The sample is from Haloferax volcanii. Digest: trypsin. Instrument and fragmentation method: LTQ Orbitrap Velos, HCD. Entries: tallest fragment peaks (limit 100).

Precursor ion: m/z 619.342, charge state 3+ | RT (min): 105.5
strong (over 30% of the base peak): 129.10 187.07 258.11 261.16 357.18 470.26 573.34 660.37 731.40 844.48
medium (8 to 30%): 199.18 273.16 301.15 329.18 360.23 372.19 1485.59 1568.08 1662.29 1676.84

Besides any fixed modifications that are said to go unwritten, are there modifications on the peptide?
No modifications to list.

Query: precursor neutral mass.
M = (m/z − 1.00728) × 3 = 1855.004 Da.

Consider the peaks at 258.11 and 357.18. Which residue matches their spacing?
The match is valine (V): gap 99.07, residue mass 99.07.

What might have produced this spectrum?
ADAVLLGADSVLASGGVVNK
Match confidence: firm

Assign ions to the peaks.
{"y1-18": 129.10, "b2": 187.07, "b3": 258.11, "y2": 261.16, "internal SGGV": 301.15, "a4": 329.18, "b4": 357.18, "y3": 360.23, "b5": 470.26, "y6": 573.34, "y7": 660.37, "y8": 731.40}

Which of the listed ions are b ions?
b2, b3, b4 and b5.

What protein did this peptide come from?
NUDIX domain-containing protein (JK351_12485, A0A8T5C3S2), residues 302 to 321 (not unique: other genes encoding it, 3).

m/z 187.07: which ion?
The m/z 187.07 peak is b2, meaning the first 2 residues (AD), charge 1+.

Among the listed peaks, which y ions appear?
y2, y3, y6, y7 and y8.